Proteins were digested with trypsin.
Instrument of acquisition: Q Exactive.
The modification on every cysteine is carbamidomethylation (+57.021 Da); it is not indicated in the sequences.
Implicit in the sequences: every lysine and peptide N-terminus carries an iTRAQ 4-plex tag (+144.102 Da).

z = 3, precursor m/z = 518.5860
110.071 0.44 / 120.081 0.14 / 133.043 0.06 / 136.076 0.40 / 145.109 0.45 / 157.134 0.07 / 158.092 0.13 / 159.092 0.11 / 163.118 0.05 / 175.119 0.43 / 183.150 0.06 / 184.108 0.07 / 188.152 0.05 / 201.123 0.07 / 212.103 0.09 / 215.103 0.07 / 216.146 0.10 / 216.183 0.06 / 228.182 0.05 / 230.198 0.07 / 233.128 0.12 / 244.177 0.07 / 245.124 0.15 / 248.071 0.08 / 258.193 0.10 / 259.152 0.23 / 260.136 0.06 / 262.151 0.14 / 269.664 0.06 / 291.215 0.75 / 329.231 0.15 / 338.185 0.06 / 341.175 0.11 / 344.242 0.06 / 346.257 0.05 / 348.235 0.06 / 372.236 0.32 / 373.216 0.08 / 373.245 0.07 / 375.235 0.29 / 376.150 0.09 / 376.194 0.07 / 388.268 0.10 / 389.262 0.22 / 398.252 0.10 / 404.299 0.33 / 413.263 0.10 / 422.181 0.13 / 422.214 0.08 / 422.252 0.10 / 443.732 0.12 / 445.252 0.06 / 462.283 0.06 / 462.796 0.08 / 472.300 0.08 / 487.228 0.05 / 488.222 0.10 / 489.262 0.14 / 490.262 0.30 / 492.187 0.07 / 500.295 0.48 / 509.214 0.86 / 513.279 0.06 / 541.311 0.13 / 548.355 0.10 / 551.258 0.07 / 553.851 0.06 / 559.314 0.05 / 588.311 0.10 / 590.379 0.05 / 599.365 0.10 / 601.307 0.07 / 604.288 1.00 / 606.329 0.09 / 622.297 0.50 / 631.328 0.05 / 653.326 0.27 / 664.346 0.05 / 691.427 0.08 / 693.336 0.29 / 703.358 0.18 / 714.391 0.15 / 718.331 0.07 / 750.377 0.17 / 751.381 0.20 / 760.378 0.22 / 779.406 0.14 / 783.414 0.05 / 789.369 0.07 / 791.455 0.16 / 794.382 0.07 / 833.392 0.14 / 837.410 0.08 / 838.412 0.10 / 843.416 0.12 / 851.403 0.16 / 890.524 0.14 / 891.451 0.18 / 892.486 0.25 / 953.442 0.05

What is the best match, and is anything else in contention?
ALCDVGTAISCSR (probable, 90%)

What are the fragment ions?
133.043,C(cam) immonium
145.109,intact tag
158.092,y1-NH3
175.119,y1
188.152,a1
216.146,b1
245.124,y2-NH3
262.151,y2
329.231,b2
422.181,y3
489.262,b3
492.187,y4-NH3
509.214,y4
604.288,b4
622.297,y5
693.336,y6
703.358,b5
760.378,b6
794.382,y7
833.392,y8-H2O
843.416,b7-H2O
851.403,y8

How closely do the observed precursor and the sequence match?
Error -6.3 ppm vs. calculated m/z 518.5893.

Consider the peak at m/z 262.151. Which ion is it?
The peak at m/z 262.151 is y2: the last 2 residues (SR), charge 1+.

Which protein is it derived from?
Vitamin K epoxide reductase complex subunit 1 (Vkorc1, Q9CRC0), residues 41 to 53.